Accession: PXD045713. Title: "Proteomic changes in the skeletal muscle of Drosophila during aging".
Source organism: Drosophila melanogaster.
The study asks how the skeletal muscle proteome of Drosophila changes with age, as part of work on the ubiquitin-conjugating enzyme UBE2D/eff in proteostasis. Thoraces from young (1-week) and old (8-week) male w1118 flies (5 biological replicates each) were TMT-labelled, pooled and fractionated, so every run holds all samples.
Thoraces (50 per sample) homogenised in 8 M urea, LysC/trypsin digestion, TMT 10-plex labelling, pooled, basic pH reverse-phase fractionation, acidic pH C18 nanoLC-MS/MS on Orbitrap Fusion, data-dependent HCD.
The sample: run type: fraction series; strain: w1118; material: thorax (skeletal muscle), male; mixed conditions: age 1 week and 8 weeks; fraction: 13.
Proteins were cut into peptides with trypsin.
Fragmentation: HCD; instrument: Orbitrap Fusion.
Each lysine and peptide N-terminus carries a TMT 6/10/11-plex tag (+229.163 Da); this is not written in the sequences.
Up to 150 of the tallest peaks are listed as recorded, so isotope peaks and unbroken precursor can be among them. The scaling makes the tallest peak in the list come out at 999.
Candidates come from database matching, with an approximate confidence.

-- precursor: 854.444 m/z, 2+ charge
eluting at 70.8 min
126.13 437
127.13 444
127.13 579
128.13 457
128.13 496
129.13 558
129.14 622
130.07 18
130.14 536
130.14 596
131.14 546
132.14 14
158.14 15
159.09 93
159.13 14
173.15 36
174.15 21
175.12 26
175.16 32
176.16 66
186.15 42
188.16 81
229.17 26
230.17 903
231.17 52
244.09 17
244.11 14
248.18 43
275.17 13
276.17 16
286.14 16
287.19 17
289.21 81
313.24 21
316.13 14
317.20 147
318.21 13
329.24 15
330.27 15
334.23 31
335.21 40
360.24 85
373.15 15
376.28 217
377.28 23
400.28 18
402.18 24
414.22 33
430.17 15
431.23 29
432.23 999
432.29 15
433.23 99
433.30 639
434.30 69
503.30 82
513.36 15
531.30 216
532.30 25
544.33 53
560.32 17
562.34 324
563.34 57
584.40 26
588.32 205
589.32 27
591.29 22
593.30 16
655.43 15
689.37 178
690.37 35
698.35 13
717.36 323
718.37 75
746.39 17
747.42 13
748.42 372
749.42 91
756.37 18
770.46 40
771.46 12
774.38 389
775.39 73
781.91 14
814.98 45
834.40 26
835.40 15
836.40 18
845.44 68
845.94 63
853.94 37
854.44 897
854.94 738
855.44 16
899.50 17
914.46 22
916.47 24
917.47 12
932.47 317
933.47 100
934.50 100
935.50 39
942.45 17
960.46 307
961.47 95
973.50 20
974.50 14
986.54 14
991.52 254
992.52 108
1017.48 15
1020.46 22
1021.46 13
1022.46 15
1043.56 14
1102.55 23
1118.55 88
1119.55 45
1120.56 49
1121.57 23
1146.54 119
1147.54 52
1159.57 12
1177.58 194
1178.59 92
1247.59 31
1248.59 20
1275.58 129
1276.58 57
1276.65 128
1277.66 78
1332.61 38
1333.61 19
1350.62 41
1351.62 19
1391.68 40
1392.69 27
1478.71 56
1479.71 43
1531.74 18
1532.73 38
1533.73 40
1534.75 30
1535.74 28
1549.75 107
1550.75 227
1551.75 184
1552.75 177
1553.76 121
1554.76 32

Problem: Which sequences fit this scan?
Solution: SDVGEGWWEGK
ID confidence: 0.99
Alternative assignments: n/a

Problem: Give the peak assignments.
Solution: 126.13: tag reporter, 127.13: tag reporter, 127.13: tag reporter, 128.13: tag reporter, 128.13: tag reporter, 129.13: tag reporter, 129.14: tag reporter, 130.14: tag reporter, 130.14: tag reporter, 131.14: tag reporter, 132.14: tag reporter+i, 159.09: Imm-W, 230.17: whole tag, 231.17: whole tag+i, 244.09: GEG internal, 244.11: GW internal, 286.14: VGE internal, 289.21: a1, 316.13: WE internal, 317.20: b1, 318.21: b1+i, 373.15: EGW internal, 376.28: y1, 377.28: y1+i, 414.22: b2-H2O, 430.17: GEGW internal, 432.23: b2, 433.23: b2+i, 433.30: y2, 434.30: y2+i, 503.30: a3, 531.30: b3, 532.30: b3+i, 544.33: y3-H2O, 560.32: a4, 562.34: y3, 563.34: y3+i, 588.32: b4, 589.32: b4+i, 689.37: a5, 690.37: a5+i, 717.36: b5, 718.37: b5+i, 746.39: a6, 748.42: y4, 749.42: y4+i, 756.37: b6-H2O, 774.38: b6, 775.39: b6+i, 845.44: precursor-H2O(2+), 845.94: precursor-H2O(2+)+i, 854.44: precursor(2+), 854.94: precursor(2+)+i, 855.44: precursor(2+)+2i, 932.47: a7, 933.47: a7+i, 934.50: y5, 935.50: y5+i, 942.45: b7-H2O, 960.46: b7, 961.47: b7+i, 991.52: y6, 992.52: y6+i, 1102.55: y7-H2O, 1118.55: a8, 1119.55: a8+i, 1120.56: y7, 1121.57: y7+i, 1146.54: b8, 1147.54: b8+i, 1159.57: y8-H2O, 1177.58: y8, 1178.59: y8+i, 1247.59: a9, 1248.59: a9+i, 1275.58: b9, 1276.58: b9+i, 1276.65: y9, 1277.66: y9+i, 1332.61: b10, 1333.61: b10+i, 1391.68: y10, 1392.69: y10+i